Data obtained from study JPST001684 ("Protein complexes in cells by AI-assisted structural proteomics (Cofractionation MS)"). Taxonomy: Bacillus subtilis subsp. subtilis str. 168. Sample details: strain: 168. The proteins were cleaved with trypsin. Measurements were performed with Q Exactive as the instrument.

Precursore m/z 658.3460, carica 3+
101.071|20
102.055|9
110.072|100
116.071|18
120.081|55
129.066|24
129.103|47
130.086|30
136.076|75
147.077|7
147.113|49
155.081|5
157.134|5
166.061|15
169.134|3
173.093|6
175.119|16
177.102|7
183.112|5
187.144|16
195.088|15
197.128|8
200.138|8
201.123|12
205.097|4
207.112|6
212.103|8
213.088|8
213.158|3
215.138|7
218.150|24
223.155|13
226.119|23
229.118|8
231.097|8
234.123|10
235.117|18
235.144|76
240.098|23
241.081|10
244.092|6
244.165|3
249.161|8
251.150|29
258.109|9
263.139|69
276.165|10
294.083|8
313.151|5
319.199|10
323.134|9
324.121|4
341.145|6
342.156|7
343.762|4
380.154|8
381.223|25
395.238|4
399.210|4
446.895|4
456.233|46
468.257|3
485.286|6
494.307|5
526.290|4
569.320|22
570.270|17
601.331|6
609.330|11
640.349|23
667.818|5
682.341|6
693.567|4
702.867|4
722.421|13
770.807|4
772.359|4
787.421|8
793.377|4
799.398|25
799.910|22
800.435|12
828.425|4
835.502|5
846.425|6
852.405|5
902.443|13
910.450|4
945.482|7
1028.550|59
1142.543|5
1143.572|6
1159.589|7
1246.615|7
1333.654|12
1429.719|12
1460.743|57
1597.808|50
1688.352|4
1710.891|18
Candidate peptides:
* VYIHGFLDGRDVGPQTAK (99%)
Mods: none; Elemental formula: C89H137N25O26; Calculated monoisotopic mass: 1972.0167 Da; Intensity explained: 58%; Bond coverage: 10 of 17; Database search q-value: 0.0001; From protein: 2,3-bisphosphoglycerate-independent phosphoglycerate mutase (gpmI, P39773); Position in protein: 144-161; Precursor neutral mass: 1972.016 Da
What each peak is: 147.11 is y1 | 218.15 is y2 | 319.20 is y3 | 601.33 is y6 | 1028.55 is y10 | 1143.57 is y11 | 1460.74 is y14 | 1597.81 is y15 | 1710.89 is y16 | 263.14 is b2 | 945.48 is b8 | 1429.72 is b13 | 129.10 is y1-H2O | 130.09 is y1-NH3 | 200.14 is y2-H2O | 201.12 is y2-NH3 | 399.21 is y8-H2O²⁺ | 235.14 is a2 | 155.08 is int. GP | 173.09 is int. TA | 177.10 is int. GF-CO | 195.09 is int. HG | 205.10 is int. GF | 223.16 is int. IH-CO | 226.12 is int. PQ | 229.12 is int. LD | 251.15 is int. IH | 342.16 is int. HGF | 101.07 is imm Q | 110.07 is imm H | 120.08 is imm F | 136.08 is imm Y